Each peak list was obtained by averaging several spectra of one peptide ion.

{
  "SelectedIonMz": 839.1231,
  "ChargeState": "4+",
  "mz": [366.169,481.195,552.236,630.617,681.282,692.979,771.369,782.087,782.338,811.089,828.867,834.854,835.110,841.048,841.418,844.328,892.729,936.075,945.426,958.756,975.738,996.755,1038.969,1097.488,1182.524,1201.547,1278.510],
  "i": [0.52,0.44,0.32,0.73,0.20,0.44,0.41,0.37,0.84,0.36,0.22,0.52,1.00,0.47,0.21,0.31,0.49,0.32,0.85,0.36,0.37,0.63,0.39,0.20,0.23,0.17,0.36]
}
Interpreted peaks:
y16++ 945.426
y16+++ 630.617
y25+++ 996.755
y26++++ 782.087
b3 366.169
b4 481.195
b5 552.236
b6 681.282
b7 844.328
b11 1278.510
precursor-NH3++++ 834.854
y26++++ iso1 782.338
precursor-NH3++++ iso1 835.110
Assignment: LDHDAEYFTADWPHDNRPC[+57.0215]SFSVYAPSR 90%
Modifications: carbamidomethylation on C19; Molecular formula: C149H205N41O47S; Monoisotopic mass: 3352.4632 Da; Intensity explained: 60%; Bonds covered: 8 of 27; Order not fixed by the main ion series: L1-D2, F8-D11, P13-R28

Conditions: The sample comes from Zea mays. Acquired with CID fragmentation.